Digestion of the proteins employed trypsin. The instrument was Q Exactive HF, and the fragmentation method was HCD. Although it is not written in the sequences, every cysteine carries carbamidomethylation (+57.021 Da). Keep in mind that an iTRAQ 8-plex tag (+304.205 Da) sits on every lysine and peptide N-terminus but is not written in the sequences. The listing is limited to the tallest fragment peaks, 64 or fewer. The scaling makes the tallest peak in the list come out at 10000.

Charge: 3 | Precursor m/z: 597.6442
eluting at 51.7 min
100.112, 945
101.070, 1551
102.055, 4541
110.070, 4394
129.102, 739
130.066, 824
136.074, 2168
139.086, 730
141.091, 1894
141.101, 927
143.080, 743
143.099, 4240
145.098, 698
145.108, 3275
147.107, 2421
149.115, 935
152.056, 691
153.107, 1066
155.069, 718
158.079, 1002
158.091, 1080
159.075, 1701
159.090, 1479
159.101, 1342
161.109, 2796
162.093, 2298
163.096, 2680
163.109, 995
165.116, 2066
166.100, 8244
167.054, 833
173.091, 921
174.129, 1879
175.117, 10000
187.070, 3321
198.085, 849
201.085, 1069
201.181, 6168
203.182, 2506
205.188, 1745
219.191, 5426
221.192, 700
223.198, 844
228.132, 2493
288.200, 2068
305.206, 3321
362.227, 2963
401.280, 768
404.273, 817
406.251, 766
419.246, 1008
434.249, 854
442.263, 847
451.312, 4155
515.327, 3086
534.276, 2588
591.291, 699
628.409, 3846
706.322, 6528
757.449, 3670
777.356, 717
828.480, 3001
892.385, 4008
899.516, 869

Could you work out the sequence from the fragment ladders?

The 3+ precursor at m/z 597.6442 corresponds to a neutral mass of 1789.911 Da.

y series, C-terminal residue first, counted from water plus a proton (19.018):
y1 175.117: +156.099 = R
y2 288.200: +113.083 = L/I
y3 401.280: +113.080 = L/I
y4 515.327: +114.047 = N
y5 628.409: +113.082 = L/I
y6 757.449: +129.040 = E
y7 828.480: +71.031 = A
y8 899.516: +71.036 = A
Final y -> MH+: 891.40 = a gap, not read here

The b ladder begins at 1.007 (a proton) and is read from the N-terminus:
b1 362.227: +361.220 = G with the terminal +304.21
b2 419.246: +57.019 = G
b3 534.276: +115.030 = D
b4 591.291: +57.015 = G
b5 706.322: +115.031 = D
b6 777.356: +71.034 = A
b7 892.385: +115.029 = D

The matched peptide reads GGDGDADAAELNLLR and has a calculated mass of 1789.911 Da. The mass differences alone cannot distinguish L from I.

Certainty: firm, 99%
Ions assigned:
- 175.117: y(1) +R
- 288.200: y(2) +L
- 401.280: y(3) +L
- 515.327: y(4) +N
- 628.409: y(5) +L
- 757.449: y(6) +E
- 828.480: y(7) +A
- 899.516: y(8) +A
- 362.227: b(1) +G
- 419.246: b(2) +G
- 534.276: b(3) +D
- 591.291: b(4) +G
- 706.322: b(5) +D
- 777.356: b(6) +A
- 892.385: b(7) +D
- 158.091: y(1)-NH3
- 102.055: imm. E